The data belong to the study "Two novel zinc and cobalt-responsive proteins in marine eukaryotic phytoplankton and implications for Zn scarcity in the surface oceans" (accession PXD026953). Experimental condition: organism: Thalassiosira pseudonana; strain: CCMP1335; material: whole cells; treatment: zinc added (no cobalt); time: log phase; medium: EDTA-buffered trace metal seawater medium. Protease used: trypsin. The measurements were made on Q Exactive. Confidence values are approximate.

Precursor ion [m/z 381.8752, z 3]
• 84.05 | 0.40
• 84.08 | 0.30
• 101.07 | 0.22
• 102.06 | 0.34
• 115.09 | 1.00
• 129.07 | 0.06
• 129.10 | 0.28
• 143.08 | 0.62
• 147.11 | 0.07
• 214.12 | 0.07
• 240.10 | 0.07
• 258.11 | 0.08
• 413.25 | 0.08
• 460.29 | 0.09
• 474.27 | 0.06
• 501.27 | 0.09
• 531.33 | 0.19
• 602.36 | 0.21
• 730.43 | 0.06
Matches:
  AAAAEQAAANKK (prob. 0.99)
Theoretical neutral mass: 1142.6044 Da; Error: -0.5 ppm; Share of listed intensity explained: 95%; Bonds covered: 7 of 11; Observed mass: 1142.604 Da
Fragment ions: 115.09 (a2); 143.08 (b2); 84.05 (immonium E-H2O); 102.06 (immonium E); 84.08 (immonium K-NH3); 129.10 (y1-H2O); 101.07 (immonium Q); 602.36 (y6); 531.33 (y5); 460.29 (y4); 501.27 (y10 2+); 258.11 (int. EQ); 214.12 (b3); 147.11 (y1); 240.10 (int. EQ-H2O); 730.43 (y7)